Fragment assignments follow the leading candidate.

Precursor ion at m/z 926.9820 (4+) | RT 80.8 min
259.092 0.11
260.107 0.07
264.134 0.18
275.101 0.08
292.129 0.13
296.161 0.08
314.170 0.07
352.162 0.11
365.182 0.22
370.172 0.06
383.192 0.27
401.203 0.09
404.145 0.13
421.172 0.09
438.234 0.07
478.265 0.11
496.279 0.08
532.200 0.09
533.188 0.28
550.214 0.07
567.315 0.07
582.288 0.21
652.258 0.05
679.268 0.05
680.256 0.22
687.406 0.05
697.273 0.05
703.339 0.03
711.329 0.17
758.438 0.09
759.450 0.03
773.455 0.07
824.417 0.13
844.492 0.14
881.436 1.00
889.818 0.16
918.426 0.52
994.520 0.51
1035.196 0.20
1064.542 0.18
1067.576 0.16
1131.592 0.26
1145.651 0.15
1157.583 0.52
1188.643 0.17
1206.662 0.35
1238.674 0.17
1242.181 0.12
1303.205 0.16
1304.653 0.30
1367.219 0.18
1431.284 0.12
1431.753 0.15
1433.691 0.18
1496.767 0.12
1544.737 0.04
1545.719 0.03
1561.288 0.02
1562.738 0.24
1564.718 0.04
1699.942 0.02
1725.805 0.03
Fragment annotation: y6 687.406; y7 758.438; y18^2 1067.576; y19^2 1131.592; y21^2 1238.674; y23^2 1367.219; y25^2 1496.767; y27^3 1064.542; b3 314.170; b4 401.203; b3-18 296.161; b4-18 383.192; b5-18 496.279; b6-18 567.315
Best hit: EALSLAQMQEQTLQLEQQSKLKEYEAAVEQLK
Confidence: probable, 90%
Molecular formula: C160H266N42O56S | Calculated monoisotopic mass: 3703.8979 Da | Backbone bonds with an ion: 10 of 31 | Protein match: ATPase family AAA domain-containing protein 3A (Atad3a, Q925I1)
Probable co-eluting peptide: QYEEFYIGLEGSFGSK, charge 2, m/z 927.43; its peaks: b2 292.129; b3 421.172; y4 438.234; b4 550.214; y6 582.288; y7 711.329; y8 824.417; y9 881.436; y10 994.520; y11 1157.583; y12 1304.653; y13 1433.691; y14 1562.738; y15 1725.805

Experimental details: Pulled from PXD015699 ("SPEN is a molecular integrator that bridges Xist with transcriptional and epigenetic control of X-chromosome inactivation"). The sample is from Mus musculus. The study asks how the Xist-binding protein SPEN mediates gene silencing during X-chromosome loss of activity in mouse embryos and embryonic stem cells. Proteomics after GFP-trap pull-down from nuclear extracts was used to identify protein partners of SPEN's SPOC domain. Recorded for this sample: material: nuclear extract; extract: GFP-trap immunoprecipitate. Enzyme: trypsin. Acquisition details: instrument Q Exactive HF-X, fragmentation HCD.